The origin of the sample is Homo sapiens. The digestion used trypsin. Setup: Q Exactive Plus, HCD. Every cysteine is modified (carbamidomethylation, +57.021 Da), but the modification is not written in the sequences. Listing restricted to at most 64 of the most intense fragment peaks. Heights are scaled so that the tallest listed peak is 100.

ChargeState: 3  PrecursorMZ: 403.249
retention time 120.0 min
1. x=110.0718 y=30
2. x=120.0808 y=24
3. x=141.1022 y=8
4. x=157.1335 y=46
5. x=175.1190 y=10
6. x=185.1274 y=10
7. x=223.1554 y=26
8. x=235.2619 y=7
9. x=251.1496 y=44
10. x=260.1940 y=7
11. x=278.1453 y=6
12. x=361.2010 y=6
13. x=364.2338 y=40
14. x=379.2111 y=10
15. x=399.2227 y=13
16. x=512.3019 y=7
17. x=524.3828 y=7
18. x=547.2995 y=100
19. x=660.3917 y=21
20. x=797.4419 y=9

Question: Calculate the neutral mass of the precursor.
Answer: 1206.725 Da, from (m/z − 1.00728) × 3.

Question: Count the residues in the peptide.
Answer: 11 residues in total.

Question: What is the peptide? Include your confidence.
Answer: ALLLHLPAFGR - 99%

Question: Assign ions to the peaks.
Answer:
| m/z | ion |
|---|---|
| 175.1190 | y1+ +R |
| 379.2111 | y3+ +FG |
| 547.2995 | y5+ +PA |
| 660.3917 | y6+ +L |
| 797.4419 | y7+ +H |
| 399.2227 | y7++ |
| 512.3019 | y9++ +LL |
| 185.1274 | b2+ +AL |
| 361.2010 | y3-H2O+ |
| 157.1335 | a2+ |
| 223.1554 | internal LH-CO |
| 251.1496 | internal LH |
| 364.2338 | internal LLH |
| 110.0718 | imm H |
| 120.0808 | imm F |

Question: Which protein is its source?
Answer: A disintegrin and metalloproteinase with thrombospondin motifs 17 (ADAMTS17, Q8TE56), residues 80 to 90.